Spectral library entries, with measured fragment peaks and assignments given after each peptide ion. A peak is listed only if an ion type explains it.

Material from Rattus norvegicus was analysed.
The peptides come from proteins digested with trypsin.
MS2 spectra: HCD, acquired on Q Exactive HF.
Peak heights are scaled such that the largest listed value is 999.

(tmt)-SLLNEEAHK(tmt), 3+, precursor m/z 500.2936
mass=376.276;height=999 "y1"
mass=257.171;height=805 "y2^2"
mass=513.335;height=786 "y2"
mass=110.072;height=638 "H immonium"
mass=230.171;height=460 "cleaved tag"
mass=102.056;height=429 "E immonium"
mass=657.413;height=327 "b4"
mass=543.371;height=288 "b3"
mass=584.372;height=256 "y3"
mass=430.289;height=240 "b2"
mass=786.456;height=236 "b5"
mass=915.499;height=193 "b6"
mass=986.535;height=142 "b7"
mass=292.690;height=127 "y3^2"
mass=713.413;height=95 "y4"
mass=758.459;height=51 "a5"
mass=244.094;height=50 "internal NE"
mass=317.203;height=46 "b1"
mass=412.727;height=41 "y5-H2O^2"
mass=348.204;height=39 "y4-H2O^2"
ID confidence: 0.99